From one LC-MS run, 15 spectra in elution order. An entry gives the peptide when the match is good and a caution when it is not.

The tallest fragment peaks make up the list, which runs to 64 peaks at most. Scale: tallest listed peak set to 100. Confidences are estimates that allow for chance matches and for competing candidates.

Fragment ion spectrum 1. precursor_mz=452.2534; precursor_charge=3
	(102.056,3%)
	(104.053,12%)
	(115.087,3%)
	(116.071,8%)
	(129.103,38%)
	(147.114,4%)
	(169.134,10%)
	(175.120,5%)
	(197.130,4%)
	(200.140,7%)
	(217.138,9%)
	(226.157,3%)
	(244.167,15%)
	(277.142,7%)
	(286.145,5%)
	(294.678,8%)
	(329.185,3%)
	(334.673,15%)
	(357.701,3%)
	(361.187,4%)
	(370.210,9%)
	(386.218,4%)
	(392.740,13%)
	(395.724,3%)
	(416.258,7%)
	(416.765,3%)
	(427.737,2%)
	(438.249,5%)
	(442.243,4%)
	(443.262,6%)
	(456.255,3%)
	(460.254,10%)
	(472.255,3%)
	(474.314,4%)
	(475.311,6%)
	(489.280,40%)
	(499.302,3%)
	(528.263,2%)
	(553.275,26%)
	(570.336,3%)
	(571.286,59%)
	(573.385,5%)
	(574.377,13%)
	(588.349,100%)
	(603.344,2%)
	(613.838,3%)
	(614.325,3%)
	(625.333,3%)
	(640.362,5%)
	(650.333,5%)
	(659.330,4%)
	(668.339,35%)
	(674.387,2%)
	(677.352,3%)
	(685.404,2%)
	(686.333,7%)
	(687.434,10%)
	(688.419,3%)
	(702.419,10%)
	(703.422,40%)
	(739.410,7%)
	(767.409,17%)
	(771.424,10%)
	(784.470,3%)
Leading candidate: EGRLDPVVGREK
Estimated probability: 0.99
Identified fragments: 588.349 y5 | 571.286 b5 | 489.280 y4 | 129.103 y1-H2O | 668.339 b6 | 553.275 b5-H2O | 767.409 b7 | 334.673 b6(2+) | 392.740 y7(2+) | 169.134 internal PV-CO | 294.678 y5(2+) | 739.410 a7 | 277.142 b5-H2O(2+) | 650.333 b6-H2O | 438.249 b4-H2O | 286.145 b5(2+) | 147.114 y1 | 197.130 internal PV | 442.243 internal GRLD | 784.470 y7 | 570.336 y5-H2O | 472.255 y4-NH3 | 456.255 b4 | 102.056 a1

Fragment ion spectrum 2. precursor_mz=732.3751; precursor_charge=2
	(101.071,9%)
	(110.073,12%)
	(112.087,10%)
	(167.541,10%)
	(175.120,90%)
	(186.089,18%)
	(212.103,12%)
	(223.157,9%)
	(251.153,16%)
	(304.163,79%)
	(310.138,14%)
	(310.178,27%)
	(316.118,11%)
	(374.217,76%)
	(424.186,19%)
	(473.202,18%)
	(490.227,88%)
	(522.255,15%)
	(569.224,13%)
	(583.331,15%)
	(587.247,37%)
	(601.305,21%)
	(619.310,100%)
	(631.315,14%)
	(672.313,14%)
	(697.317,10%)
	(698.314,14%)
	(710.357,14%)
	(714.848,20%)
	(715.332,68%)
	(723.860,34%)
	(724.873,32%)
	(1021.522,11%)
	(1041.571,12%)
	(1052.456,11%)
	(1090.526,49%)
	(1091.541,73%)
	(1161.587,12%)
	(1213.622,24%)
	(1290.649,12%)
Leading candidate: GQAGLRQTYDAQR
Estimated probability: 0.90
Identified fragments: 175.120 y1 | 374.217 y3 | 1090.526 b10 | 723.860 precursor-NH3(2+) | 186.089 b2 | 583.331 b6 | 631.315 y11-NH3(2+) | 1161.587 b11 | 112.087 imm(R-NH3) | 101.071 imm(Q)

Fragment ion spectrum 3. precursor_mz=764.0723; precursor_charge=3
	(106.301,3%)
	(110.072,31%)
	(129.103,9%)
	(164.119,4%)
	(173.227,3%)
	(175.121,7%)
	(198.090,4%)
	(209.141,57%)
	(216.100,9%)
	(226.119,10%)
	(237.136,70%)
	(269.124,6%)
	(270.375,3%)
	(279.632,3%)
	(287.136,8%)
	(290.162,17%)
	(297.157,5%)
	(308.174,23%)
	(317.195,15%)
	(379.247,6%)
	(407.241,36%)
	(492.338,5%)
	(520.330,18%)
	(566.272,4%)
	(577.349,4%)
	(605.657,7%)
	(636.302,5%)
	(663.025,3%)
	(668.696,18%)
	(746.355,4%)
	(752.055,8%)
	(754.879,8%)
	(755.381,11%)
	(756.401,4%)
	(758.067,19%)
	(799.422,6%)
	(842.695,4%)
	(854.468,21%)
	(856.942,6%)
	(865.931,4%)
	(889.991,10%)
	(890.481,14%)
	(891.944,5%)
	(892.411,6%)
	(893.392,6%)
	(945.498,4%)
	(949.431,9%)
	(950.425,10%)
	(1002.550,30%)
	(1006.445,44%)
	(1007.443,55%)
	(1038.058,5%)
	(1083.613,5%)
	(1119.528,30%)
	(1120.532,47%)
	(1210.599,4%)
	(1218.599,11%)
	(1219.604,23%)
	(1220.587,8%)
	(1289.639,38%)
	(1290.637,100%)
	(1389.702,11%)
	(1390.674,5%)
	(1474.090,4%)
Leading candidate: QSAPQAPVEKHDTAAWANIKK
Estimated probability: 0.90
Identified fragments: 407.241 y7-NH3(2+) | 110.072 imm(H) | 1002.550 y18(2+) | 854.468 y15(2+) | 758.067 precursor-H2O(3+) | 668.696 y18(3+) | 1389.702 b13 | 889.991 y16(2+) | 216.100 b2 | 129.103 y1-H2O | 287.136 b3 | 269.124 b3-H2O | 1038.058 y19(2+) | 297.157 internal APQ | 636.302 b12-NH3(2+) | 198.090 b2-H2O | 566.272 b6-NH3 | 756.401 y13(2+) | 945.498 y17-NH3(2+)
Probably co-isolated: HVAVIGGGNSAMDAAR (2+, m/z 763.38): 175.121 y1 | 237.136 b2 | 308.174 b3 | 317.195 y3 | 520.330 b5 | 577.349 b6 | 1006.445 y11 | 1119.528 y12 | 1218.599 y13 | 1289.639 y14

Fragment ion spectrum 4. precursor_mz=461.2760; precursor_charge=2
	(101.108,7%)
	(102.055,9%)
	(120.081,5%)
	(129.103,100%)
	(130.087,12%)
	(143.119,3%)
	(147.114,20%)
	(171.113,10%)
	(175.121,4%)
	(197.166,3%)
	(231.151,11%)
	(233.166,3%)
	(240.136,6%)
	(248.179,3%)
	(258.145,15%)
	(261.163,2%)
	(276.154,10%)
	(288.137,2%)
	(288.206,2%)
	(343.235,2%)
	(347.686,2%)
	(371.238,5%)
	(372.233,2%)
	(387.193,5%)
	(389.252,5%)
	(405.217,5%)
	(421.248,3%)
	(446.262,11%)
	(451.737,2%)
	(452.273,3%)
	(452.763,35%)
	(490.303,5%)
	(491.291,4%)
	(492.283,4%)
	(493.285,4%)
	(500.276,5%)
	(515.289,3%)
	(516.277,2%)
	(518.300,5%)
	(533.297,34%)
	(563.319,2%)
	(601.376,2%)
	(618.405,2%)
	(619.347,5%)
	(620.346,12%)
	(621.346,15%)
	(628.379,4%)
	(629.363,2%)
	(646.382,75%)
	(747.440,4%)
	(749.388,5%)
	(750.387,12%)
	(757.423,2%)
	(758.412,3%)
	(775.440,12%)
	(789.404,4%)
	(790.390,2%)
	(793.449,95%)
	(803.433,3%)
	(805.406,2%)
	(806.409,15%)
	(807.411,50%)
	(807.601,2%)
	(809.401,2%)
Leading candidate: KFLSGLEK
Estimated probability: 0.99
Identified fragments: 129.103 y1-H2O | 793.449 y7 | 646.382 b6 | 452.763 precursor-NH3(2+) | 533.297 y5 | 147.114 y1 | 258.145 y2-H2O | 775.440 b7 | 130.087 y1-NH3 | 446.262 y4 | 276.154 y2 | 171.113 internal GL | 102.055 imm(E) | 101.108 a1 | 405.217 internal FLSG | 389.252 b3 | 120.081 imm(F) | 371.238 b3-H2O | 628.379 b6-H2O | 747.440 a7 | 143.119 internal GL-CO | 758.412 b7-NH3 | 515.289 b5-H2O | 452.273 precursor-H2O(2+) | 248.179 a2 | 233.166 internal FL-CO | 629.363 b6-NH3 | 516.277 b5-NH3 | 372.233 b3-NH3 | 757.423 b7-H2O | 261.163 internal FL

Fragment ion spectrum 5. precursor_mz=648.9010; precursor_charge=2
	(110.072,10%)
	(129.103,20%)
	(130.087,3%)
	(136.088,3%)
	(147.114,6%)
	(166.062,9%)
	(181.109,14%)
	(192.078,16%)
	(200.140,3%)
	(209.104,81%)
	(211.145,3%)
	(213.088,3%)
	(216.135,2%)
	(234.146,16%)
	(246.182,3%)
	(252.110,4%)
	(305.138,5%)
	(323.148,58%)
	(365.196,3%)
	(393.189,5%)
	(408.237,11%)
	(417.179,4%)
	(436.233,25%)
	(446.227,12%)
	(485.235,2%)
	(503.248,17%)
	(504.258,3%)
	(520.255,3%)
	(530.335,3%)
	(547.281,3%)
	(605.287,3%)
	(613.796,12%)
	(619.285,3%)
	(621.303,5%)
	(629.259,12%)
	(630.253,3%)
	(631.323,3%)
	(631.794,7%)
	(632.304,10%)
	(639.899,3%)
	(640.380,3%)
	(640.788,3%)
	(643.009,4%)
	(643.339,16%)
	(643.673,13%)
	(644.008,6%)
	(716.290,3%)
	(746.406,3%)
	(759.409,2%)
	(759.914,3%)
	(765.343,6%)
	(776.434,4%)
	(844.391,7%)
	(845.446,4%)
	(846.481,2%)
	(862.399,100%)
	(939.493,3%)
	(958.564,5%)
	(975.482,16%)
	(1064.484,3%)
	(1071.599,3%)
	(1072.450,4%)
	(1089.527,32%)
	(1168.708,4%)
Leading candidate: KPLLVTDQGVVK
Estimated probability: 0.90
Identified fragments: 129.103 y1-H2O | 147.114 y1 | 958.564 y9 | 1168.708 y11 | 365.196 y7-NH3(2+) | 639.899 precursor-H2O(2+) | 640.380 precursor-NH3(2+) | 746.406 y7 | 246.182 y2 | 130.087 y1-NH3 | 530.335 y5
Probably co-isolated: AHNIPDFGPDSK (2+, m/z 649.31): 209.104 b2 | 234.146 y2 | 323.148 b3 | 436.233 b4 | 446.227 y4 | 503.248 y5 | 765.343 y7 | 862.399 y8 | 975.482 y9 | 1064.484 b10 | 1089.527 y10

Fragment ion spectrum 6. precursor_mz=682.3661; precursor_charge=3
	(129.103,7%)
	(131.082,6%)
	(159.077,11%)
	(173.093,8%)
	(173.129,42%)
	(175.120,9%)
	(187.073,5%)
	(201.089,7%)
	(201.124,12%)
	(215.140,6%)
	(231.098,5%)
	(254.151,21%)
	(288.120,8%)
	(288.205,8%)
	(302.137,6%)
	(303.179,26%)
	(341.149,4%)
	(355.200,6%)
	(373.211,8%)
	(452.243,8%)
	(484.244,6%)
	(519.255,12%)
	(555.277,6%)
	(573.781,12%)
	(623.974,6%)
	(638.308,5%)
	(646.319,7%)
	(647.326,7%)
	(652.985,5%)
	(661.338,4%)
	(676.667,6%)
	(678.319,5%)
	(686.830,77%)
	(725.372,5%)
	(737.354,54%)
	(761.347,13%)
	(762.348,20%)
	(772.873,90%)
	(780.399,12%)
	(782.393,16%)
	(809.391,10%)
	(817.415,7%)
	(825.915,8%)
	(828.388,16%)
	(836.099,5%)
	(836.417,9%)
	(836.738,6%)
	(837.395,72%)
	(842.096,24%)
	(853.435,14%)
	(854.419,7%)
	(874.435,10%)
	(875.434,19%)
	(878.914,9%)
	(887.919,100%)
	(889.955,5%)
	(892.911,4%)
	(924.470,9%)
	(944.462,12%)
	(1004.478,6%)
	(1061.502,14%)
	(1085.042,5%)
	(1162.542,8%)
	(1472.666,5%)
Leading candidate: AAHVLKQEMLAAGGDAAVHR
Estimated probability: 0.90
Identified fragments: 782.393 y8 | 853.435 y9 | 175.120 y1 | 924.470 y10 | 725.372 y7
Probably co-isolated: EATGELDENDLR (2+, m/z 681.32): 201.089 b2 | 288.205 y2 | 302.137 b3 | 646.319 y5 | 761.347 y6 | 874.435 y7

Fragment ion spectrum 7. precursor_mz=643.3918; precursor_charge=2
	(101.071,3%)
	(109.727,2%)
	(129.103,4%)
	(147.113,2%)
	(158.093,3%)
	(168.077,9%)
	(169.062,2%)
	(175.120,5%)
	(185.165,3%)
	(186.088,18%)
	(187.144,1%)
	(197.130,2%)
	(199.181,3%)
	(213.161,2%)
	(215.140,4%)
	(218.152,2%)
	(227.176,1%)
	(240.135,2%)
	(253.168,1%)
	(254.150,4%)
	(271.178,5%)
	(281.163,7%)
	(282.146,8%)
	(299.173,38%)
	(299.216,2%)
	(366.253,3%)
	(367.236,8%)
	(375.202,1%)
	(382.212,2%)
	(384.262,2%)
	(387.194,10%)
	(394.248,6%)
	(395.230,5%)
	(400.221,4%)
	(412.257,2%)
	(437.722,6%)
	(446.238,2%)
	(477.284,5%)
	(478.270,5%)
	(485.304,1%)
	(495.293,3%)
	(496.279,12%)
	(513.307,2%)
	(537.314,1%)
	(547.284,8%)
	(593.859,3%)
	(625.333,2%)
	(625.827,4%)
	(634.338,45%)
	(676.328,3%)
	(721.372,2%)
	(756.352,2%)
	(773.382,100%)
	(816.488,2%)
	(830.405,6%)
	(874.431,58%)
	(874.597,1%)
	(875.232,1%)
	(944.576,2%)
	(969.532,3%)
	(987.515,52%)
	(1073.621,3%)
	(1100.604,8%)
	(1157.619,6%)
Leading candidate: VLEKDVTLAVAK
Estimated probability: 0.75
Identified fragments: 129.103 y1-H2O | 185.165 a2 | 1073.621 y10 | 593.859 y11(2+) | 816.488 y8 | 213.161 b2 | 218.152 y2 | 147.113 y1 | 944.576 y9 | 537.314 y10(2+)
Probably co-isolated: QGIITPETAAER (2+, m/z 643.34): 175.120 y1 | 186.088 b2 | 299.173 b3 | 375.202 y3 | 412.257 b4 | 446.238 y4 | 513.307 b5 | 547.284 y5 | 676.328 y6 | 773.382 y7 | 874.431 y8 | 987.515 y9 | 1100.604 y10 | 1157.619 y11

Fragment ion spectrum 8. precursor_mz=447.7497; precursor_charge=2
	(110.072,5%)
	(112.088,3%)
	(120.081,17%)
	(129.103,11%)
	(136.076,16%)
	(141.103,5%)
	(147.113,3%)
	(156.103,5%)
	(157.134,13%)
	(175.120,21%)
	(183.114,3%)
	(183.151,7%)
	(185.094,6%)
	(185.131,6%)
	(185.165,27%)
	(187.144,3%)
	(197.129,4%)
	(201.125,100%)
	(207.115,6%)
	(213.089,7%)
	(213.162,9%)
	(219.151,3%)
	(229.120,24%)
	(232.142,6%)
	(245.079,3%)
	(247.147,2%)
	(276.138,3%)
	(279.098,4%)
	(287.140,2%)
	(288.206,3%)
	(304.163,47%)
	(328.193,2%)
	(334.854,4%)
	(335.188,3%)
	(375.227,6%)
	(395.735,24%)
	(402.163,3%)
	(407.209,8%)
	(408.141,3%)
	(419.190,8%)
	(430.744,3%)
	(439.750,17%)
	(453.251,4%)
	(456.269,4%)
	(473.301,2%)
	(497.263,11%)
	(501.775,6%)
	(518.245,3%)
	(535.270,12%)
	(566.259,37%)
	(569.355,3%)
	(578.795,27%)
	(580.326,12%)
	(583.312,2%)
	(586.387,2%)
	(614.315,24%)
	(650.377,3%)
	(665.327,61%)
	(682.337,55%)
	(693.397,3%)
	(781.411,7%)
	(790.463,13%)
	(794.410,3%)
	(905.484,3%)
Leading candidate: LVFQTMR
Estimated probability: 0.99
Identified fragments: 682.337 y5 | 185.165 a2 | 175.120 y1 | 120.081 imm(F) | 535.270 y4 | 213.162 b2 | 407.209 y3 | 781.411 y6 | 112.088 imm(R-NH3) | 518.245 y4-NH3

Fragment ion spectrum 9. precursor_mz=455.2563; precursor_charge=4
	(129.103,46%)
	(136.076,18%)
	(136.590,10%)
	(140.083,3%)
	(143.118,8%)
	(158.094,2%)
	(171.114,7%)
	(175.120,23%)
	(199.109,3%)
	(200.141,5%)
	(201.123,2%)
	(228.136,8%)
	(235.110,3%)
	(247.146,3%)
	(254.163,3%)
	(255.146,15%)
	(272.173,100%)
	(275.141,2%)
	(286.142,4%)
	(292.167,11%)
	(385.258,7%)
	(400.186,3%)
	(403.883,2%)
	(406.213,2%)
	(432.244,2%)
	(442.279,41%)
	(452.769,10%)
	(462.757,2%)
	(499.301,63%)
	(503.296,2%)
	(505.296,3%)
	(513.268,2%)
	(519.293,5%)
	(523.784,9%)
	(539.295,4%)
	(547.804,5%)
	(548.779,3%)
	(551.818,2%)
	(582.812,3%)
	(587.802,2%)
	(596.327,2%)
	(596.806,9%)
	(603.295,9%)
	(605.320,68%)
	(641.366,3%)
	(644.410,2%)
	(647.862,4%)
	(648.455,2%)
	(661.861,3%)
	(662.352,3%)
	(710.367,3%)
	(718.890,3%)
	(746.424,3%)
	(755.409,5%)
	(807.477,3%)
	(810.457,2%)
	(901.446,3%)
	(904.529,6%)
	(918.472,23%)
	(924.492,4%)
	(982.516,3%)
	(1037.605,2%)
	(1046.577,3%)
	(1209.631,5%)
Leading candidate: M(ox)RIEGIPTPYLDRLK
Estimated probability: 0.90
Identified fragments: 129.103 y1-H2O | 136.076 imm(Y) | 452.769 y7(2+) | 603.295 b5 | 904.529 y7 | 200.141 y3-NH3(2+) | 539.295 b5-CH4SO | 807.477 y6 | 644.410 y5 | 503.296 y8(2+) | 551.818 y9(2+) | 587.802 b10(2+)
Probably co-isolated: YKYNKLNLGDIGGIPR (4+, m/z 456.01): 175.120 y1 | 272.173 y2 | 292.167 b2 | 385.258 y3 | 442.279 y4 | 499.301 y5 | 810.457 b6 | 924.492 b7 | 1209.631 b10

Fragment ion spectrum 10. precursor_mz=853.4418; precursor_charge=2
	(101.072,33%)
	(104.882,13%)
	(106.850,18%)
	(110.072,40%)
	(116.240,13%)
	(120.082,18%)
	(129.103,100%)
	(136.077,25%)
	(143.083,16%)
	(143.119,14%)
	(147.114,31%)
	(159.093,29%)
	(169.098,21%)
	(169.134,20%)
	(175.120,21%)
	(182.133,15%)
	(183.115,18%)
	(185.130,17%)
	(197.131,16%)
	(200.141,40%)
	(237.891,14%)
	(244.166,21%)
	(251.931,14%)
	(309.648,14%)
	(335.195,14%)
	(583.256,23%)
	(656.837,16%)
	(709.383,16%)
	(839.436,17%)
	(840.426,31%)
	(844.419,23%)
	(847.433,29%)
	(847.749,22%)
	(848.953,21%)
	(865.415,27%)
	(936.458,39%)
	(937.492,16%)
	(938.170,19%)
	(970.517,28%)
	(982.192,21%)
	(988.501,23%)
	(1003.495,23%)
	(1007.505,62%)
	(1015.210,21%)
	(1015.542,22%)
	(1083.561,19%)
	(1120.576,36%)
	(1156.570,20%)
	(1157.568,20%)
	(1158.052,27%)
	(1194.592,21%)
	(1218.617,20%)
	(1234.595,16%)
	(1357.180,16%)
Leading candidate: TEQNLLAAFAGESQAR
Estimated probability: 0.90
Identified fragments: 1007.505 y10 | 936.458 y9 | 1120.576 y11 | 101.072 imm(Q) | 970.517 b9-H2O | 865.415 y8 | 844.419 precursor-H2O(2+) | 988.501 b9 | 175.120 y1 | 120.082 imm(F)

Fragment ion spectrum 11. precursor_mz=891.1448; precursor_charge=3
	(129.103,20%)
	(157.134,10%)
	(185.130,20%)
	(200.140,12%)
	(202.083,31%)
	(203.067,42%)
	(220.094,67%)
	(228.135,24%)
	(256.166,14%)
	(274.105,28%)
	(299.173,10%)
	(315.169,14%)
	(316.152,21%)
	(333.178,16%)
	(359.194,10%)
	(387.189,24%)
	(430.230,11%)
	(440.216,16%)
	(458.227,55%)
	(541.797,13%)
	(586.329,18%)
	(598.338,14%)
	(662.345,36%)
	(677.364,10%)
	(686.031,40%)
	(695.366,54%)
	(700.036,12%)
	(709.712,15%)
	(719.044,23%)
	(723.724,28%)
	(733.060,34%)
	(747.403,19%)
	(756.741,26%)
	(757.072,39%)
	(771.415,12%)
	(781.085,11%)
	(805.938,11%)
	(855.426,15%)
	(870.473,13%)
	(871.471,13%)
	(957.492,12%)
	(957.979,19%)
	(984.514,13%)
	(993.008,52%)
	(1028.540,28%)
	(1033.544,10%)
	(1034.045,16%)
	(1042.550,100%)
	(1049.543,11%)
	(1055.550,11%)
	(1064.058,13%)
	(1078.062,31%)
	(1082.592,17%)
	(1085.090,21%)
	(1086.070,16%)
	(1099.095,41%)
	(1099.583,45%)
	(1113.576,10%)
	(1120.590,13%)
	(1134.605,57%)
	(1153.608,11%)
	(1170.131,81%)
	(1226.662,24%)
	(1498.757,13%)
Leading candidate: TGDLAKPGDKVLGTKEMGDAVLAALNS
Estimated probability: 0.99
Identified fragments: 1042.550 b21(2+) | 1170.131 b24(2+) | 220.094 y2 | 1134.605 b23(2+) | 458.227 b5 | 993.008 b20(2+) | 203.067 y2-NH3 | 1099.095 b22(2+) | 202.083 y2-H2O | 274.105 b3 | 1226.662 b25(2+) | 228.135 internal LN | 387.189 b4 | 316.152 y3-NH3 | 185.130 internal LA | 586.329 b6 | 1082.592 b11 | 440.216 b5-H2O | 333.178 y3 | 1034.045 b21-NH3(2+) | 855.426 b9 | 598.338 b12(2+) | 256.166 internal LAA | 315.169 y3-H2O | 871.471 b17(2+) | 541.797 b11(2+) | 957.492 b19(2+) | 200.140 internal AK | 805.938 b16(2+) | 430.230 a5 | 359.194 a4 | 677.364 b14(2+) | 1033.544 b21-H2O(2+) | 299.173 internal ALN | 157.134 internal LA-CO

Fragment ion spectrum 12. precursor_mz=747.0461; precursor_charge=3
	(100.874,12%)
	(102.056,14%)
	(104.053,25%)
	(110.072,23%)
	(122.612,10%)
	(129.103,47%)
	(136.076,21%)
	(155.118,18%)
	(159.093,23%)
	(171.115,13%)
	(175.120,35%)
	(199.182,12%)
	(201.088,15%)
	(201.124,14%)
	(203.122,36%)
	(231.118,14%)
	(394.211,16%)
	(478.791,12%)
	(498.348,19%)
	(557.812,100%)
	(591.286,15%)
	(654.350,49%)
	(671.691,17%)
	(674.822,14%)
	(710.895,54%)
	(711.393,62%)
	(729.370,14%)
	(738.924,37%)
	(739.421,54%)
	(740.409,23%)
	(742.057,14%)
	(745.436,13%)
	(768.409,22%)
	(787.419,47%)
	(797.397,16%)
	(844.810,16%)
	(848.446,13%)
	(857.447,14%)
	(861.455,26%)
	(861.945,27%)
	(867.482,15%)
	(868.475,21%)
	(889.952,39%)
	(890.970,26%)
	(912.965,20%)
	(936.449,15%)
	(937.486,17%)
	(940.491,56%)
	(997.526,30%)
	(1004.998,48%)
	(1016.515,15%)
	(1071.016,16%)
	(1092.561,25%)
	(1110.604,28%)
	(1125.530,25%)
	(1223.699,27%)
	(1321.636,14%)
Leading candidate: VMETGWDLPWPEAAREPVR
Estimated probability: 0.90
Identified fragments: 711.393 y12(2+) 13C | 940.491 y16(2+) | 710.895 y12(2+) | 654.350 y11(2+) | 1004.998 y17(2+) | 889.952 y15(2+) | 203.122 a2 | 175.120 y1 | 861.455 y14(2+) | 104.053 imm(M) | 159.093 imm(W) | 768.409 y13(2+) | 231.118 b2 | 102.056 imm(E)

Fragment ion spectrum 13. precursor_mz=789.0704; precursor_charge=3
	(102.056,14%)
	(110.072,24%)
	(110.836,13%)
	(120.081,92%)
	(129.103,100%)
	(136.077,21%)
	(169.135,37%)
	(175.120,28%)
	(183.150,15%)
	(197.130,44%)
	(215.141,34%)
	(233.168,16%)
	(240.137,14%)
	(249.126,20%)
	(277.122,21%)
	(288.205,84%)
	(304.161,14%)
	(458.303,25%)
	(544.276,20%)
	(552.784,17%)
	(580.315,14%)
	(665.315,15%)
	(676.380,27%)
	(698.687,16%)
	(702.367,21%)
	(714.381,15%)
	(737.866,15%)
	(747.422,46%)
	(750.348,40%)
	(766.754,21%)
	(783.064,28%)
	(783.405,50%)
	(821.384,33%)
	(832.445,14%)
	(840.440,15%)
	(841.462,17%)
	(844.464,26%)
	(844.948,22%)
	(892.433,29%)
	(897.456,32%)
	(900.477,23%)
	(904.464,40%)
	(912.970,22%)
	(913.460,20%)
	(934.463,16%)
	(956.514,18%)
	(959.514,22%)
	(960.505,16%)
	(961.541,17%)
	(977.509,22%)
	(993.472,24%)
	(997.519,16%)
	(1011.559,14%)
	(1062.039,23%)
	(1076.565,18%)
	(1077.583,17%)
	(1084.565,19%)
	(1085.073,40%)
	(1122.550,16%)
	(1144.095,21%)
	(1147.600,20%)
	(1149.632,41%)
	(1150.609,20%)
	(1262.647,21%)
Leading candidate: ELEMLRKLTEETAASVMEER
Estimated probability: 0.90
Identified fragments: 783.405 precursor-NH3(3+) | 750.348 y6 | 215.141 a2 | 821.384 y7 | 892.433 y8 | 175.120 y1 | 783.064 precursor-H2O(3+) | 993.472 y9 | 1062.039 y18(2+) | 997.519 y17(2+) | 102.056 a1 | 304.161 y2

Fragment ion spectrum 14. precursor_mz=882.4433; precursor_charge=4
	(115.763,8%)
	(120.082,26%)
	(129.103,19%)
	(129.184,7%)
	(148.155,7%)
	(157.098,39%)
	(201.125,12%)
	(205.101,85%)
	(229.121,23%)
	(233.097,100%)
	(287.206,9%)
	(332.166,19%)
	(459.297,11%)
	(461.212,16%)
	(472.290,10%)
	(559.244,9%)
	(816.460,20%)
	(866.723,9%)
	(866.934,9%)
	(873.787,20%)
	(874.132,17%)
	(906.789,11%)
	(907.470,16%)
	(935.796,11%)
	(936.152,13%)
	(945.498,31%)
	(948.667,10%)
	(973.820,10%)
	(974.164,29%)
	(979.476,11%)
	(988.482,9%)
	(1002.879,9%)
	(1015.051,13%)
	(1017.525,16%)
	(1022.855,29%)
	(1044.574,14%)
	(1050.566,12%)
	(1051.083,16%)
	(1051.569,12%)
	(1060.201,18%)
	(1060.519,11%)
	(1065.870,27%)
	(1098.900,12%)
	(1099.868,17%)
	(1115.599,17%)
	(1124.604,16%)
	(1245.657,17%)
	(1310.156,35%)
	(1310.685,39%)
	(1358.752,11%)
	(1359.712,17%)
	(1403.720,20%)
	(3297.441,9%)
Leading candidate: TMVEFNSVEDQFADLEKGKTAAAVEDELAQLK
Estimated probability: 0.90
Identified fragments: 233.097 b2 | 205.101 a2 | 1310.156 y24(2+) | 945.498 y8 | 1022.855 y28(3+) | 1065.870 y29(3+) | 120.082 imm(F) | 229.121 internal VE | 873.787 y24(3+) | 816.460 y7 | 332.166 b3 | 129.103 y1-H2O | 1359.712 y25(2+) | 1245.657 y23(2+) | 1115.599 y10 | 461.212 b4 | 1044.574 y9 | 1015.051 y19(2+) | 201.125 internal VE-CO | 1050.566 y20(2+) | 1098.900 y30(3+) | 459.297 y4 | 1358.752 y13 | 906.789 y25(3+) | 935.796 y26(3+) | 973.820 y27(3+)

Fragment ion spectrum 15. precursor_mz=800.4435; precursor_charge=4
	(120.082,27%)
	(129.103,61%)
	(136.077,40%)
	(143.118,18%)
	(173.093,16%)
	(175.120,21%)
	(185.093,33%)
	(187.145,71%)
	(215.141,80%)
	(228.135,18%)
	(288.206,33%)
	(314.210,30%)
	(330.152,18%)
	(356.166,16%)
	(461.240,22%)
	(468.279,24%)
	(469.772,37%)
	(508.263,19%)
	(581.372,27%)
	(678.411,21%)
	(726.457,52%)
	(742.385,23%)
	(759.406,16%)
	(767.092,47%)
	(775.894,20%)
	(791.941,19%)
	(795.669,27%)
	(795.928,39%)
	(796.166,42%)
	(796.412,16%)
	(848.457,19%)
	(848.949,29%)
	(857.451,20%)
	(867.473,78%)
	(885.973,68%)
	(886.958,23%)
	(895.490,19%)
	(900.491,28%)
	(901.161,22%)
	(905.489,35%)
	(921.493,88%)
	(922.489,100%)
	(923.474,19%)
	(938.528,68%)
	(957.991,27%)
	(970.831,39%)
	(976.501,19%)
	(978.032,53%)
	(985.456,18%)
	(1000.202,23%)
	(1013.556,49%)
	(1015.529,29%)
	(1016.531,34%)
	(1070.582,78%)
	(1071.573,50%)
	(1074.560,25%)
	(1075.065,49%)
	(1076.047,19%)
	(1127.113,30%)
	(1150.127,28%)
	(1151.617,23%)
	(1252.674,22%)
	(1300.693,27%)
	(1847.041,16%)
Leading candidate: TLVATLPSYLNALAGDGVHVVTVNDYLARR
Estimated probability: 0.90
Identified fragments: 921.493 y17(2+) | 215.141 b2 | 1070.582 y20(2+) | 867.473 y24(3+) | 187.145 a2 | 885.973 y16(2+) | 978.032 y18(2+) | 1013.556 y19(2+) | 136.077 imm(Y) | 185.093 internal PS | 1127.113 y21(2+) | 314.210 b3 | 848.949 y15-NH3(2+) | 1300.693 y24(2+) | 581.372 b6-H2O | 468.279 b5-H2O | 461.240 internal LPSY | 1252.674 b25-NH3(2+) | 678.411 y5 | 175.120 y1 | 848.457 y15-H2O(2+) | 228.135 internal LN | 173.093 internal AT

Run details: The material is from Acididesulfobacillus acetoxydans. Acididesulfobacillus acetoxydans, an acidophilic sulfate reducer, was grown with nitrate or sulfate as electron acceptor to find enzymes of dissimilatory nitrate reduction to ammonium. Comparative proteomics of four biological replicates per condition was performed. Conditions of this sample: strain: DSM 29876; material: cells; medium: anoxic basal medium with glycerol and yeast extract; time: mid-exponential phase; treatment: nitrate as electron acceptor (20 mM nitrate). Peptides were produced with trypsin as the protease. The peptide ions were fragmented by HCD; the mass spectrometer was Orbitrap Exploris 480.